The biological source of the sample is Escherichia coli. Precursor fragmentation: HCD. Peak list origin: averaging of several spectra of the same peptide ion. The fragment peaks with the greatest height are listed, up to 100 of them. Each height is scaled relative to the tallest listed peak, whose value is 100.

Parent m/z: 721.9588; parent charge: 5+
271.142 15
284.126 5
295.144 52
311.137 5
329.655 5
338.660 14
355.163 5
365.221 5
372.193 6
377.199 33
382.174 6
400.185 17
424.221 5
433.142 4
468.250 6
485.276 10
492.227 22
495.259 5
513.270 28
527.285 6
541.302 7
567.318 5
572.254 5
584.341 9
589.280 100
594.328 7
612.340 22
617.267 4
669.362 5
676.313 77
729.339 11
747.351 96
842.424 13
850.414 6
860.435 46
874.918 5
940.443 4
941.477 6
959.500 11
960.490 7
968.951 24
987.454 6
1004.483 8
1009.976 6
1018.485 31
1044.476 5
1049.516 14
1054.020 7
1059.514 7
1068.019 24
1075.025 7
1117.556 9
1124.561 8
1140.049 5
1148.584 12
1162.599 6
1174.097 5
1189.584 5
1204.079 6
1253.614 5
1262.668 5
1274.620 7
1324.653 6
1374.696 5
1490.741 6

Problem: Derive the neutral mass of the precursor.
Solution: (m/z − 1.00728) × 5 = 3604.758 Da.

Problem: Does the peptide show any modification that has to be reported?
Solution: No, none.

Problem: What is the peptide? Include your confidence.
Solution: AAGAELVGMEDLAEQIKKGEMNFDVVIASPDAMR (confidence 99%)

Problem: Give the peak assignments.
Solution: 589.280 -> y5; 747.351 -> y7; 676.313 -> y6; 295.144 -> y5^2; 860.435 -> y8; 377.199 -> y3; 513.270 -> b6; 492.227 -> y4; 612.340 -> b7; 400.185 -> b5; 271.142 -> b4; 338.660 -> y6^2; 842.424 -> y8-18; 729.339 -> y7-18; 959.500 -> y9; 485.276 -> a6; 584.341 -> a7; 594.328 -> b7-18; 960.490 -> y9 13C; 1274.620 -> b24^2; 372.193 -> a5; 382.174 -> b5-18; 572.254 -> y5-17; 669.362 -> b8; 329.655 -> y6-18^2; 1044.476 -> b11; 495.259 -> b6-18; 284.126 -> internal-PDA; 433.142 -> internal-GMED

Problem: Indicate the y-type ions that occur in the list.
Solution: y3, y4, y5, y6, y7, y8 and y9.

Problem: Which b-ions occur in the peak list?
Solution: b4, b5, b6, b7, b8, b11 and b24.

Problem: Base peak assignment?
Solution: m/z 589.280 represents y5, namely the last 5 residues (PDAMR), charge 1+.